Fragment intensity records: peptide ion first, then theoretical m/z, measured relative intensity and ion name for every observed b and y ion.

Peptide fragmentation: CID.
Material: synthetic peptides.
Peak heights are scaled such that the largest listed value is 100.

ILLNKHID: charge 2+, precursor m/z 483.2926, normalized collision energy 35
<peaks>
227.175 -> 38 [b(2)]
247.129 -> 16 [y(2)]
340.259 -> 4 [b(3)]
360.232 -> 15 [b(6)++]
370.208 -> 40 [y(6)++]
384.188 -> 15 [y(3)]
416.774 -> 71 [b(7)++]
426.751 -> 57 [y(7)++]
454.302 -> 2 [b(4)]
512.283 -> 7 [y(4)]
582.397 -> 4 [b(5)]
626.326 -> 30 [y(5)]
719.456 -> 20 [b(6)]
739.410 -> 100 [y(6)]
852.494 -> 8 [y(7)]
</peaks>

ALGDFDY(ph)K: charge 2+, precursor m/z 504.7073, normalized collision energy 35
<peaks>
185.128 -> 17 [b(2)]
242.150 -> 2 [b(3)]
357.177 -> 9 [b(4)]
390.142 -> 22 [y(2)]
412.647 -> 4 [y(6)++]
469.189 -> 11 [y(7)++]
619.272 -> 14 [b(6)]
652.238 -> 17 [y(4)]
767.265 -> 7 [y(5)]
824.286 -> 100 [y(6)]
862.302 -> 1 [b(7)]
</peaks>

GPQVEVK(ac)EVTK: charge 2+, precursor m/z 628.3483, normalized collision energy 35
<peaks>
248.160 -> 11 [y(2)]
283.140 -> 10 [b(3)]
347.229 -> 13 [y(3)]
373.226 -> 1 [y(6)++]
382.208 -> 29 [b(4)]
437.748 -> 1 [y(7)++]
476.271 -> 35 [y(4)]
511.251 -> 29 [b(5)]
551.311 -> 9 [y(9)++]
555.295 -> 2 [b(10)++]
599.838 -> 10 [y(10)++]
610.320 -> 49 [b(6)]
646.377 -> 60 [y(5)]
745.445 -> 62 [y(6)]
780.425 -> 22 [b(7)]
874.488 -> 100 [y(7)]
909.468 -> 10 [b(8)]
973.556 -> 59 [y(8)]
1008.536 -> 27 [b(9)]
1101.615 -> 8 [y(9)]
1109.584 -> 21 [b(10)]
</peaks>

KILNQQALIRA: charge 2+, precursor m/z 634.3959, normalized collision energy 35
<peaks>
242.186 -> 4 [b(2)]
246.156 -> 11 [y(2)]
355.270 -> 4 [b(3)]
359.240 -> 8 [y(3)]
398.737 -> 2 [b(7)++]
400.243 -> 1 [y(7)++]
455.279 -> 4 [b(8)++]
457.264 -> 3 [y(8)++]
469.313 -> 8 [b(4)]
472.324 -> 10 [y(4)]
511.821 -> 4 [b(9)++]
513.806 -> 10 [y(9)++]
543.361 -> 18 [y(5)]
570.348 -> 37 [y(10)++]
589.872 -> 100 [b(10)++]
597.372 -> 9 [b(5)]
671.420 -> 17 [y(6)]
725.430 -> 5 [b(6)]
796.468 -> 6 [b(7)]
799.478 -> 18 [y(7)]
909.552 -> 9 [b(8)]
913.521 -> 34 [y(8)]
1022.636 -> 8 [b(9)]
1026.605 -> 55 [y(9)]
1139.690 -> 19 [y(10)]
1178.737 -> 1 [b(10)]
</peaks>

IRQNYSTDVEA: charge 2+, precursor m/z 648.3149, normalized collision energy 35
<peaks>
219.098 -> 5 [y(2)]
270.192 -> 4 [b(2)]
318.166 -> 2 [y(3)]
433.193 -> 2 [y(4)]
489.736 -> 11 [b(8)++]
512.294 -> 2 [b(4)]
534.241 -> 3 [y(5)]
539.270 -> 19 [b(9)++]
603.791 -> 100 [b(10)++]
621.273 -> 11 [y(6)]
675.357 -> 14 [b(5)]
762.389 -> 6 [b(6)]
784.336 -> 1 [y(7)]
863.437 -> 7 [b(7)]
978.464 -> 12 [b(8)]
1026.438 -> 2 [y(9)]
1077.532 -> 46 [b(9)]
</peaks>

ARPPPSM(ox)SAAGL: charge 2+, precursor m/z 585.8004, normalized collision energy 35
<peaks>
189.123 -> 3 [y(2)]
228.146 -> 31 [b(2)]
260.160 -> 4 [y(3)]
325.198 -> 2 [b(3)]
418.230 -> 2 [y(5)]
456.224 -> 11 [b(9)++]
491.742 -> 73 [b(10)++]
519.304 -> 10 [b(5)]
520.253 -> 66 [b(11)++]
550.282 -> 8 [y(11)++]
565.265 -> 5 [y(6)]
606.336 -> 2 [b(6)]
652.297 -> 3 [y(7)]
749.350 -> 4 [y(8)]
753.371 -> 7 [b(7)]
840.403 -> 2 [b(8)]
846.403 -> 2 [y(9)]
911.440 -> 17 [b(9)]
943.455 -> 100 [y(10)]
982.477 -> 14 [b(10)]
1039.499 -> 3 [b(11)]
</peaks>

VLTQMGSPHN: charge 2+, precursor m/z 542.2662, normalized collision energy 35
<peaks>
213.160 -> 25 [b(2)]
270.120 -> 26 [y(2)]
314.207 -> 17 [b(3)]
321.637 -> 3 [y(6)++]
367.172 -> 51 [y(3)]
385.666 -> 2 [y(7)++]
436.190 -> 99 [y(8)++]
442.266 -> 37 [b(4)]
454.204 -> 82 [y(4)]
476.239 -> 13 [b(9)++]
492.732 -> 49 [y(9)++]
511.226 -> 100 [y(5)]
573.307 -> 63 [b(5)]
630.328 -> 62 [b(6)]
642.266 -> 61 [y(6)]
717.360 -> 33 [b(7)]
770.325 -> 26 [y(7)]
871.373 -> 74 [y(8)]
</peaks>

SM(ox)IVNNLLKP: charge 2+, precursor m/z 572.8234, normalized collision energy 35
<peaks>
235.075 -> 9 [b(2)]
244.166 -> 24 [y(2)]
348.159 -> 9 [b(3)]
349.713 -> 1 [y(6)++]
357.250 -> 8 [y(3)]
399.248 -> 3 [y(7)++]
447.227 -> 8 [b(4)]
455.790 -> 17 [y(8)++]
470.334 -> 3 [y(4)]
515.292 -> 57 [b(9)++]
529.307 -> 12 [y(9)++]
561.270 -> 6 [b(5)]
584.377 -> 1 [y(5)]
675.313 -> 4 [b(6)]
698.420 -> 10 [y(6)]
788.397 -> 14 [b(7)]
797.488 -> 12 [y(7)]
901.481 -> 96 [b(8)]
910.572 -> 20 [y(8)]
1029.576 -> 100 [b(9)]
</peaks>

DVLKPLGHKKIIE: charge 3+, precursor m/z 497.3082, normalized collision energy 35
<peaks>
148.060 -> 6 [y(1)]
215.103 -> 9 [b(2)]
261.145 -> 4 [y(2)]
277.171 -> 2 [b(5)++]
328.187 -> 2 [b(3)]
374.229 -> 1 [y(3)]
384.242 -> 5 [y(6)++]
412.753 -> 3 [y(7)++]
430.753 -> 5 [b(8)++]
456.282 -> 2 [b(4)]
469.295 -> 3 [y(8)++]
502.324 -> 2 [y(4)]
517.821 -> 25 [y(9)++]
553.334 -> 2 [b(5)]
558.848 -> 4 [b(10)++]
581.869 -> 19 [y(10)++]
615.390 -> 8 [b(11)++]
630.419 -> 9 [y(5)]
638.411 -> 100 [y(11)++]
666.419 -> 1 [b(6)]
671.932 -> 96 [b(12)++]
723.440 -> 3 [b(7)]
767.477 -> 1 [y(6)]
824.499 -> 2 [y(7)]
860.499 -> 1 [b(8)]
1034.636 -> 5 [y(9)]
</peaks>